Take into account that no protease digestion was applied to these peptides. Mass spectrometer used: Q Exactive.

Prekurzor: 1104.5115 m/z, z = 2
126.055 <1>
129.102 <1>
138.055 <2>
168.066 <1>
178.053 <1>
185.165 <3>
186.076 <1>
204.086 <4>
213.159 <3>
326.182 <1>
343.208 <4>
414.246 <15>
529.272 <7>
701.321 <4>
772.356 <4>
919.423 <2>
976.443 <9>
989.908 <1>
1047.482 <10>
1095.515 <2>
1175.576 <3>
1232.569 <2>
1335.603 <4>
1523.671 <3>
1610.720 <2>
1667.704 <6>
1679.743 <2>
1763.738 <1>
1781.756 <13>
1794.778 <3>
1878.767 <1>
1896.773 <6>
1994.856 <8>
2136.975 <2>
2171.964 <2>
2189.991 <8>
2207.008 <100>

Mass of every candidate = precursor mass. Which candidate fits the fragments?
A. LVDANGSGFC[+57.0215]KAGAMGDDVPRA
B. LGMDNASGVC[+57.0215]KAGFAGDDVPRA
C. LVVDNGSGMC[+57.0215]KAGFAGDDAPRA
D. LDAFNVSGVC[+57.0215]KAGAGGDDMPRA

Final answer: C, LVVDNGSGMC[+57.0215]KAGFAGDDAPRA. Looking at matched b and y ions, we get 2 for A, 1 for B, 19 for C and 1 for D.

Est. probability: 0.99
Peak labels: 185.165 (a2), 213.159 (b2), 326.182 (y3-NH3), 343.208 (y3), 414.246 (y4), 529.272 (y5), 701.321 (y7), 772.356 (y8), 919.423 (y9), 976.443 (y10), 989.908 (y20-NH3(2+)), 1047.482 (y11), 1095.515 (precursor-H2O(2+)), 1175.576 (y12), 1232.569 (b12), 1335.603 (y13), 1523.671 (y15), 1610.720 (y16), 1667.704 (y17), 1679.743 (b17), 1763.738 (y18-H2O), 1781.756 (y18), 1794.778 (b18), 1878.767 (y19-H2O), 1896.773 (y19)